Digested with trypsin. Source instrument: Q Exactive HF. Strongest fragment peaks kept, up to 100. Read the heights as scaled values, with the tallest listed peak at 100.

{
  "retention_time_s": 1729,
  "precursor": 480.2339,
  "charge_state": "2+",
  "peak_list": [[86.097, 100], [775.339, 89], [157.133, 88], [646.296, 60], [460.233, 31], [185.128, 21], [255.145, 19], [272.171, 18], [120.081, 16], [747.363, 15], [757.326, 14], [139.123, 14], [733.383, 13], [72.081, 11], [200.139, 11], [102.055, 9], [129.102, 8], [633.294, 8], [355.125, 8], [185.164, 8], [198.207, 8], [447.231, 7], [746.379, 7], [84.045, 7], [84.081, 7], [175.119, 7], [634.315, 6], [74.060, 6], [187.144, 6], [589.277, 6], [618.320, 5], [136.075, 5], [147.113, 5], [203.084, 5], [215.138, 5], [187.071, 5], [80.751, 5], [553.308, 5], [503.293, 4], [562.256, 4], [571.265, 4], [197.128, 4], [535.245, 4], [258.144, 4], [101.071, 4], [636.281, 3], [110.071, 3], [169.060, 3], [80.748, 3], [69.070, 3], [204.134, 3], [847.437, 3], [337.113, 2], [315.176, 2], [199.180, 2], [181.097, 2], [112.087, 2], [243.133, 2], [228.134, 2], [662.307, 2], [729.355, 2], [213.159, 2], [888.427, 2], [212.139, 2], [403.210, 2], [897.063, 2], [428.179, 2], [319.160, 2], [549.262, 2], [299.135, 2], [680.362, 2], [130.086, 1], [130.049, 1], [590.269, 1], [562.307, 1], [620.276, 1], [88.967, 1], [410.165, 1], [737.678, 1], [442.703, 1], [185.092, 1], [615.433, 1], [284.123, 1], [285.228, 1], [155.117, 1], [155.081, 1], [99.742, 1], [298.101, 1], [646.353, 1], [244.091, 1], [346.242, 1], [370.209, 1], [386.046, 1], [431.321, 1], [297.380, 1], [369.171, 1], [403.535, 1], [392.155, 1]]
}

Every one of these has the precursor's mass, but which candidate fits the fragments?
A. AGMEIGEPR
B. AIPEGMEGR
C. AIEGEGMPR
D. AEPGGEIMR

Choice C (AIEGEGMPR). Series b and y, matched ions: 3 for A, 4 for B, 9 for C and 2 for D.

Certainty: 99%
Peak identities: {"84.05": "imm(E-H2O)", "86.10": "imm(L/I)", "102.06": "imm(E)", "112.09": "imm(R-NH3)", "157.13": "a2", "169.06": "internal-EG-H2O", "175.12": "y1", "185.13": "b2", "187.07": "internal-EG", "243.13": "internal-IE", "244.09": "internal-GEG", "255.15": "y2-NH3", "272.17": "y2", "403.21": "y3", "460.23": "y4", "571.27": "y5-H2O", "589.28": "y5", "646.30": "y6", "757.33": "y7-H2O", "775.34": "y7", "888.43": "y8"}
Probably mixed in: LTLADGSQR [z=2] - b2 215.14, y4 447.23, y5 562.26, y6 633.29, y7 746.38